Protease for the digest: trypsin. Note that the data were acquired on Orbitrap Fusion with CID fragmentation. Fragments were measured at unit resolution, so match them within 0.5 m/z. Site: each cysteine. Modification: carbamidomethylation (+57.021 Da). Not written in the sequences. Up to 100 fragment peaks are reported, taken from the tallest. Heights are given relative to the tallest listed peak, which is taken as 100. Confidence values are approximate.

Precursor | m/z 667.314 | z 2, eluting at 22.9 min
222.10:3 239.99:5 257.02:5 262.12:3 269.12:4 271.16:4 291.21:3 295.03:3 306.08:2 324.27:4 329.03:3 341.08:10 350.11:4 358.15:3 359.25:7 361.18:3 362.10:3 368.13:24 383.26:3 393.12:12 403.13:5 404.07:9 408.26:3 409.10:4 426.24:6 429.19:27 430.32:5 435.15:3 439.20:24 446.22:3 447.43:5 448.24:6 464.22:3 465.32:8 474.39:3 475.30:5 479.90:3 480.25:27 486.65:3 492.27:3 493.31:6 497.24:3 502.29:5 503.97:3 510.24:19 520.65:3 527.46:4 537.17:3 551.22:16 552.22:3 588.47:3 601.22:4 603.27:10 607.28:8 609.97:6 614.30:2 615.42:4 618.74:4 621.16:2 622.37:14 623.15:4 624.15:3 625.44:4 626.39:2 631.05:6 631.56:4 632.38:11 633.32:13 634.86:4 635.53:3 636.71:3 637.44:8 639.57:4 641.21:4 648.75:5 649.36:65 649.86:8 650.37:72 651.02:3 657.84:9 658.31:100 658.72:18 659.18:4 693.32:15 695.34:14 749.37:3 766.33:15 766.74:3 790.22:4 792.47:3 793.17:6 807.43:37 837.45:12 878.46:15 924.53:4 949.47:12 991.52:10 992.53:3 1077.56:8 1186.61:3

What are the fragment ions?
mz,ion
306.08,y2
393.12,y3
480.25,y4
551.22,y5
622.37,y6
693.32,y7
807.43,y8
878.46,y9
949.47,y10
1077.56,y11
603.27,y12²⁺
368.13,b3-NH3
439.20,b4-NH3
510.24,b5-NH3
695.34,b7-NH3
766.33,b8-NH3
837.45,b9-NH3
924.53,b10-NH3
658.31,parent-H2O²⁺
552.22,y5 13C

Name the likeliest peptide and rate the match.
QQQAANAAASSMR
ID confidence: 0.99

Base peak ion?
Assignment for m/z 658.31: parent-H2O²⁺, i.e. the whole peptide after loss of water.

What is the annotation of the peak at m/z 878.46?
The peak at m/z 878.46 comes from y9, that is, the last 9 residues (ANAAASSMR), charge 1+.

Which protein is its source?
ODAD1 central coiled coil region domain-containing protein (AB1Y20_016519, A0AB34ICV5), residues 449 to 461.